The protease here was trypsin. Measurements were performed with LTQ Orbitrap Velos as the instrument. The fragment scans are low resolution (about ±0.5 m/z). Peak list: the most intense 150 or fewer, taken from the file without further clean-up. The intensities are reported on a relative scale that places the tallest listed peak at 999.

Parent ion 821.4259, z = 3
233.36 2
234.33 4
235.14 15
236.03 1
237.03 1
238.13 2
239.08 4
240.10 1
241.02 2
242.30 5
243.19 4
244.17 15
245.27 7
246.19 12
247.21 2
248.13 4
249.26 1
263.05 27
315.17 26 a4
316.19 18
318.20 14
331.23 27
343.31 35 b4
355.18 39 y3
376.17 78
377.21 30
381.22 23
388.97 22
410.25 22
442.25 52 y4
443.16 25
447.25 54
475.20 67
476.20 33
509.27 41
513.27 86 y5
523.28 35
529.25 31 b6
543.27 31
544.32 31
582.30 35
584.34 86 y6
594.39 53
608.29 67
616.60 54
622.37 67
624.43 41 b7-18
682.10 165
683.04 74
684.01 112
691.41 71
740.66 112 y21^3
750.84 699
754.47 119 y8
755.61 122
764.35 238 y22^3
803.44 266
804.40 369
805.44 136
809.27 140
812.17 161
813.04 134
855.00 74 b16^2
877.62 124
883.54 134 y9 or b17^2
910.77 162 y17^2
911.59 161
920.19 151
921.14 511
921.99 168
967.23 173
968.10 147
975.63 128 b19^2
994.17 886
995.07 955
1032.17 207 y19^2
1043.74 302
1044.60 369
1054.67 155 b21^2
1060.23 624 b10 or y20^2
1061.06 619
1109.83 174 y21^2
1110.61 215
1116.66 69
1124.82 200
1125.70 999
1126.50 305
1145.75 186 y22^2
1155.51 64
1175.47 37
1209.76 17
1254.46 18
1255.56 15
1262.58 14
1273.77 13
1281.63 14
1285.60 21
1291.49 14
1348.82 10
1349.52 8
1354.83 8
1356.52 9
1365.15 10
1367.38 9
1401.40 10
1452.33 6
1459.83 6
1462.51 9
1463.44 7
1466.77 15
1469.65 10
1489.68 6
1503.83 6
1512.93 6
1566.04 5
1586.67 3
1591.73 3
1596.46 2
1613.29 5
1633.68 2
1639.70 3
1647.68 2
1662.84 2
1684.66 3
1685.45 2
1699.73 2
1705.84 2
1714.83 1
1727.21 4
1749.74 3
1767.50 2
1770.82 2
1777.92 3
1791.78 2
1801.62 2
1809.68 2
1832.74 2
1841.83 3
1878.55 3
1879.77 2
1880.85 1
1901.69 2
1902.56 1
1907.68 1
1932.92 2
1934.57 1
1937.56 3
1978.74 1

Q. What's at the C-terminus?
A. Arginine, i.e. R.

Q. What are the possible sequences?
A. {"TAAVGEIC(cam)EEGLHVLEGLAASGLR(+10)": "99%"}